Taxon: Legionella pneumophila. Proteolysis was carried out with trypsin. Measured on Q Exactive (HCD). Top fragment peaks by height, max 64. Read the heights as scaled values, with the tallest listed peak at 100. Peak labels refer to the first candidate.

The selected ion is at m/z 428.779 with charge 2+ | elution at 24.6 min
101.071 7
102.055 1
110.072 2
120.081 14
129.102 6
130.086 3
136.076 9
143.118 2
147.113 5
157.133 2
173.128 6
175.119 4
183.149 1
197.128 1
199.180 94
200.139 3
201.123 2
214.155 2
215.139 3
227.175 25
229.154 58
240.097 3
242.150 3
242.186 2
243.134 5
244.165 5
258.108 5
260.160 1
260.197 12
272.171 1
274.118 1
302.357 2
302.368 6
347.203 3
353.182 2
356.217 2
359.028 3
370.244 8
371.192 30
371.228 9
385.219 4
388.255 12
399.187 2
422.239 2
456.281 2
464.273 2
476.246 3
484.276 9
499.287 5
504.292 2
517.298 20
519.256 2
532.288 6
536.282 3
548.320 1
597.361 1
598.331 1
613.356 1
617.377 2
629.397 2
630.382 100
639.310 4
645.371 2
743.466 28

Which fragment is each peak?
y1 147.113, y2 260.197, y3 388.255, y4 517.298, y5 630.382, y6 743.466, b2 227.175, b5 597.361, y1-18 129.102, y1-17 130.086, y2-18 242.186, y3-18 370.244, y3-17 371.228, y4-18 499.287, y5-17 613.356, a2 199.180, int. QL-28 214.155, int. IE-28 215.139, int. EQ-18 240.097, int. QL 242.150, int. IE 243.134, int. EQ 258.108, int. IEQ-18 353.182, int. IIE 356.217, int. IEQ 371.192, int. IIEQ 484.276, imm. Q 101.071, imm. E 102.055

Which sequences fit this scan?
IIIEQLK - 99%

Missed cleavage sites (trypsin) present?
Missed cleavages: none.

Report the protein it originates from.
ABC transporter ATP-binding protein (JBJ86_06850, A0AAN5PIT4), residues 427 to 433.

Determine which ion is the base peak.
The peak at m/z 630.382 belongs to y5, i.e. the last 5 residues (IEQLK), charge 1+.

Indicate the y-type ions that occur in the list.
y1, y2, y3, y4, y5 and y6.